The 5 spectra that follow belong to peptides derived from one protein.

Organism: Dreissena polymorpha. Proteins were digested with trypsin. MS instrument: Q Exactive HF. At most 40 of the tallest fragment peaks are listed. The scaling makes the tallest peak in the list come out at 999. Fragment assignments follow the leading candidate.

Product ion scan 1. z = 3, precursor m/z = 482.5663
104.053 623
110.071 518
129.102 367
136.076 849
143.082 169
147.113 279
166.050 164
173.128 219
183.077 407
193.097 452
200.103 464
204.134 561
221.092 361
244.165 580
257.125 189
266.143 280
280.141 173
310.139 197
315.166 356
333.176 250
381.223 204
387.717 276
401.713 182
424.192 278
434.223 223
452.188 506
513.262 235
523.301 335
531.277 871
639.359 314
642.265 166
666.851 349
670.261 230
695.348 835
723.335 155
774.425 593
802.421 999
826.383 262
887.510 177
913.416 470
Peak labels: 147.113 = y1; 244.165 = y2; 381.223 = y3; 523.301 = y5; 695.348 = y7; 826.383 = y8; 913.416 = y9; 200.103 = b2; 257.125 = b3; 129.102 = y1-H2O; 183.077 = b2-NH3; 280.141 = internal AAH; 104.053 = immonium M; 110.071 = immonium H; 136.076 = immonium Y
First choice: AQGYISMGDAAHPK
Reliability: 99%

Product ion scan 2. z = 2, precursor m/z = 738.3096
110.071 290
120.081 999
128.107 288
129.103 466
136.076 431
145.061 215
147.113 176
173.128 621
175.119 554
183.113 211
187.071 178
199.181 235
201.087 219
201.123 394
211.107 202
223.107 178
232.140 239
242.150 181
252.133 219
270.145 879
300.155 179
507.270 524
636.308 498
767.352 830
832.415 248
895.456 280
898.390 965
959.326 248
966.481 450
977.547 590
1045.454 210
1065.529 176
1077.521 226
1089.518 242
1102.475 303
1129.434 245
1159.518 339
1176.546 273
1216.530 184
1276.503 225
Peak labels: 175.119 = y1; 232.140 = y2; 507.270 = y4; 636.308 = y5; 767.352 = y6; 898.390 = y7; 1045.454 = y8; 1102.475 = y9; 1159.518 = y10; 1216.530 = y11; 145.061 = a2; 120.081 = immonium F
First choice: GDSGGGFMMEFQGR
Reliability: 99%

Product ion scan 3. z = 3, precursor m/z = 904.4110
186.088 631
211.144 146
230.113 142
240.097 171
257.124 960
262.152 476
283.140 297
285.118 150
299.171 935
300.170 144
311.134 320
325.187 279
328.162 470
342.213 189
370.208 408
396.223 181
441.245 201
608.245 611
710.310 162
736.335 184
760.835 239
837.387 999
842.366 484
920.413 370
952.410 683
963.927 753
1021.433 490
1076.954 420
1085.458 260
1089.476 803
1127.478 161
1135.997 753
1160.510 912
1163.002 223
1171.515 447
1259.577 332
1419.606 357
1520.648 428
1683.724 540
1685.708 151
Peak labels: 262.152 = y2; 608.245 = y5; 736.335 = y6; 837.387 = y7; 952.410 = y8; 1089.476 = y9; 1160.510 = y10; 1259.577 = y11; 1419.606 = y12; 710.310 = y12++; 1520.648 = y13; 760.835 = y13++; 1683.724 = y14; 842.366 = y14++; 920.413 = y16++; 963.927 = y17++; 1021.433 = y18++; 1085.458 = y19++; 1135.997 = y20++; 1171.515 = y21++; 299.171 = b3; 370.208 = b4; 441.245 = b5; 1076.954 = y19-NH3++; 1127.478 = y20-NH3++; 1163.002 = y21-NH3++; 342.213 = a4; 186.088 = internal AN; 230.113 = internal TQ; 257.124 = internal ANA; 328.162 = internal ANAA
First choice: IANAATQDSGVYTC[+57.0215]VAHDTKGC[+57.0215]ESR
Reliability: 99%

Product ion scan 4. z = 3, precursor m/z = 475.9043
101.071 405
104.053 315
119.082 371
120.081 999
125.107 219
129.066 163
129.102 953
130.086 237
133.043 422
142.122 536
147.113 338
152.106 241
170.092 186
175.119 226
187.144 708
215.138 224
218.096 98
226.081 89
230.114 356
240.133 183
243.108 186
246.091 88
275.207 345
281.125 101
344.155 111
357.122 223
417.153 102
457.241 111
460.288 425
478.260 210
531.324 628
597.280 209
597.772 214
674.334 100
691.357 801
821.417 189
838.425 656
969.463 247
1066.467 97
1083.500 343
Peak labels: 147.113 = y1; 275.207 = y2; 460.288 = y4; 531.324 = y5; 691.357 = y6; 838.425 = y7; 969.463 = y8; 1083.500 = y9; 215.138 = b2; 457.241 = b4; 129.102 = y1-H2O; 130.086 = y1-NH3; 674.334 = y6-NH3; 597.772 = y10-NH3++; 187.144 = a2; 129.066 = internal AG; 218.096 = internal NM-CO; 230.114 = internal TQ; 243.108 = internal QN; 246.091 = internal NM; 344.155 = internal TQN; 417.153 = internal C[+57.0215]AGQ; 101.071 = immonium Q; 104.053 = immonium M; 120.081 = immonium F; 133.043 = immonium C(cam)
First choice: LTQNMFC[+57.0215]AGQKK
Reliability: 99%

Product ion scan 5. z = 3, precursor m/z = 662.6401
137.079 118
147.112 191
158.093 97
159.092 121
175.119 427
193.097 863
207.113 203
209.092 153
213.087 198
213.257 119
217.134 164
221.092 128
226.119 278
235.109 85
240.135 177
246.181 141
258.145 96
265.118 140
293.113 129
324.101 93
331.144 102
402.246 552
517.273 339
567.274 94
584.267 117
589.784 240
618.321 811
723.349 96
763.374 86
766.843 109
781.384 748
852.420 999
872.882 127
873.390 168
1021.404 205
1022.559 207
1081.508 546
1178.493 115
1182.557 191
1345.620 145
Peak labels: 175.119 = y1; 402.246 = y3; 517.273 = y4; 618.321 = y5; 781.384 = y6; 852.420 = y7; 1182.557 = y10; 1345.620 = y11; 221.092 = b2; 1021.404 = b8; 158.093 = y1-NH3; 763.374 = y6-H2O; 193.097 = a2; 207.113 = internal AY-CO; 235.109 = internal AY; 240.135 = internal EK-H2O; 258.145 = internal EK; 265.118 = internal YT; 293.113 = internal YE; 324.101 = internal YC[+57.0215]; 331.144 = internal C[+57.0215]GI; 584.267 = internal YYEK
First choice: GYYEKYC[+57.0215]GIAYTDQVR
Reliability: 99%

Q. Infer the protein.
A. Uncharacterized protein (DPMN_121836, A0A9D4GNJ1).

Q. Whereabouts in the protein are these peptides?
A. IANAATQDSGVYTCVAHDTKGCESR (123-147), GYYEKYCGIAYTDQVR (158-173), AQGYISMGDAAHPK (177-190), LTQNMFCAGQKK (357-368), GDSGGGFMMEFQGR (377-390).

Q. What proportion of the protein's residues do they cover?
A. Coverage: 81 of 442 residues, 18%.